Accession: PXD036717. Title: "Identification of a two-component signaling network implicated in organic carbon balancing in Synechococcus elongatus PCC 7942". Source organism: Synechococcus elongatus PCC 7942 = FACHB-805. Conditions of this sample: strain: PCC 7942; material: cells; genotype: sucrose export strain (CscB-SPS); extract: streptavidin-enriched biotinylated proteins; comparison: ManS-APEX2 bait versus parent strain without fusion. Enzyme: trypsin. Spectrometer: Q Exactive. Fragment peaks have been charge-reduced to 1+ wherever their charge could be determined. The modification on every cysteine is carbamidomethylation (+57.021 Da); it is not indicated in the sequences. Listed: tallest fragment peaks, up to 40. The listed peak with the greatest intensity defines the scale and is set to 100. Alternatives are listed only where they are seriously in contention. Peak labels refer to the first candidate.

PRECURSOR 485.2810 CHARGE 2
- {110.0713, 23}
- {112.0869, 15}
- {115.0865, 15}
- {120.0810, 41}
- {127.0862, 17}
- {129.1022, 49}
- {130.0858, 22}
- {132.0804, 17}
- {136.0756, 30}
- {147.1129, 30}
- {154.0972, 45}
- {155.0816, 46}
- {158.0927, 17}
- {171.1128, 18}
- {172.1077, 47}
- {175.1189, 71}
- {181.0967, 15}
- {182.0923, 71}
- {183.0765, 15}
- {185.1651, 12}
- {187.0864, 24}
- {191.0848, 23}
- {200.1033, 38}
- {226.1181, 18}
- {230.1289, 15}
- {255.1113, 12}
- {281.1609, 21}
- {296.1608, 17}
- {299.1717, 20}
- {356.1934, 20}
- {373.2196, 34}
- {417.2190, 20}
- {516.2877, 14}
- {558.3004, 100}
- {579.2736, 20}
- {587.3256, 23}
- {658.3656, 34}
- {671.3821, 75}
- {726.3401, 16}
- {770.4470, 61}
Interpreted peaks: 175.12 y1 | 373.22 y3 | 558.30 y5 | 671.38 y6 | 770.45 y7 | 200.10 b2 | 299.17 b3 | 158.09 y1-NH3 | 356.19 y3-NH3 | 182.09 b2-H2O | 183.08 b2-NH3 | 281.16 b3-H2O | 172.11 a2 | 171.11 int. AV | 226.12 int. QP | 112.09 imm R-NH3
Rank 1: QAVIGQPTR (0.90)
PTMs: none
Cleavages seen: 5 of 8
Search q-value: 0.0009
Organism: Synechococcus elongatus
Observed mass: 968.547 Da
Residues whose order the peaks leave open: Q1-A2, G5-Q6, P7-T8